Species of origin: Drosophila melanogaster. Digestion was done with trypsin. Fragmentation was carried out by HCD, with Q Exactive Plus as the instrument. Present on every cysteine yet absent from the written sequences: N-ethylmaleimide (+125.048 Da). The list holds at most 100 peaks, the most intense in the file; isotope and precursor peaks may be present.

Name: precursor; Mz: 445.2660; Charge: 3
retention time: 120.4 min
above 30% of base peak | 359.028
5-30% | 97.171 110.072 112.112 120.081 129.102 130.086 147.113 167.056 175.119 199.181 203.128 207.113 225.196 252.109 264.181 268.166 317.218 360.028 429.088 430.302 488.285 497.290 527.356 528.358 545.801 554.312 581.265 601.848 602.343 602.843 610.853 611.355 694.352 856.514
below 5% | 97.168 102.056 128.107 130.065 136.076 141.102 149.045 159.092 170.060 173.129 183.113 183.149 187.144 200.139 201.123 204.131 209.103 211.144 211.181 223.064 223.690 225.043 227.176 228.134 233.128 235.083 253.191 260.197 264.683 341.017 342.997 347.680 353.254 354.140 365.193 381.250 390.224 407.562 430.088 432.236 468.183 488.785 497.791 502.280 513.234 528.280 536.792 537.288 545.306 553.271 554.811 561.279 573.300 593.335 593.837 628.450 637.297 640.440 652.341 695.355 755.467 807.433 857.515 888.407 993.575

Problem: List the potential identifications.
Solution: ILNHTDIPLGIK
Confidence: near certain, 99%

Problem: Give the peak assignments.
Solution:
| m/z | ion |
|---|---|
| 110.07 | immonium H |
| 129.10 | y1-H2O |
| 130.09 | y1-NH3 |
| 147.11 | y1 |
| 199.18 | a2 |
| 227.18 | b2 |
| 260.20 | y2 |
| 264.18 | y5^2 |
| 264.68 | y5^2 isotope |
| 268.17 | int(PLG) |
| 317.22 | y3 |
| 347.68 | b6^2 |
| 354.14 | int(HTD) |
| 365.19 | int(LNH) |
| 381.25 | int(IPLG) |
| 430.30 | y4 |
| 468.18 | int(NHTD) |
| 488.29 | y9-H2O^2 |
| 488.79 | y9-H2O^2 isotope |
| 497.29 | y9^2 |
| 497.79 | y9^2 isotope |
| 527.36 | y5 |
| 528.36 | y5 isotope |
| 545.31 | y10-H2O^2 |
| 545.80 | y10-NH3^2 |
| 554.31 | y10^2 |
| 554.81 | y10^2 isotope |
| 601.85 | y11-H2O^2 |
| 602.34 | y11-NH3^2 |
| 602.84 | y11-NH3^2 isotope |
| 610.85 | y11^2 |
| 611.36 | y11^2 isotope |
| 640.44 | y6 |
| 694.35 | b6 |
| 695.36 | b6 isotope |
| 755.47 | y7 |
| 807.43 | b7 |
| 856.51 | y8 |
| 857.52 | y8 isotope |
| 993.58 | y9 |